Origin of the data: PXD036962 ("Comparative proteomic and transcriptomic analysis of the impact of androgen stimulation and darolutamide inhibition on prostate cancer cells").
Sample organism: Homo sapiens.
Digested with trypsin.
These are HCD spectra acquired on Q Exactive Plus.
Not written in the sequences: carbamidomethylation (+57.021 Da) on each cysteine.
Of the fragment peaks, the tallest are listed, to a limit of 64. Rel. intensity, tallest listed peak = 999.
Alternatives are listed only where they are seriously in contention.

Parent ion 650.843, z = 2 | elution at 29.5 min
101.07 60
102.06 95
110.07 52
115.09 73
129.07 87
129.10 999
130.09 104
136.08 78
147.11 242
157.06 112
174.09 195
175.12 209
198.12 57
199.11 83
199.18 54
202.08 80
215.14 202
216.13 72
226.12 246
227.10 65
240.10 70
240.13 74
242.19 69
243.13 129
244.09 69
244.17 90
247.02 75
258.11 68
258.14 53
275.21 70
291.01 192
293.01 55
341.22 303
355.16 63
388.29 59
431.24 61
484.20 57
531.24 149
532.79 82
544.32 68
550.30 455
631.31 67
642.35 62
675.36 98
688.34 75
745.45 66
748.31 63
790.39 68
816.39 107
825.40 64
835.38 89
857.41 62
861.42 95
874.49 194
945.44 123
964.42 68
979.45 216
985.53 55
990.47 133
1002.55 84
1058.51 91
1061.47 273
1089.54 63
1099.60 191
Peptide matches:
- NSPQEEVELKK	99%
Modifications: none
Elemental formula: C55H93N15O21
Theoretical neutral mass: 1299.6670 Da
Matched intensity: 39%
Measured neutral mass: 1299.671 Da
Peak labels:
- 101.07: Imm-Q
- 102.06: Imm-E
- 129.10: y1-H2O+
- 130.09: y1-NH3+
- 147.11: y1+
- 174.09: a2+
- 202.08: b2+
- 275.21: y2+
- 355.16: PQE internal
- 388.29: y3+
- 484.20: PQEE internal
- 550.30: y9++
- 745.45: y6+
- 874.49: y7+
- 985.53: y8-NH3+
- 1002.55: y8+
- 1099.60: y9+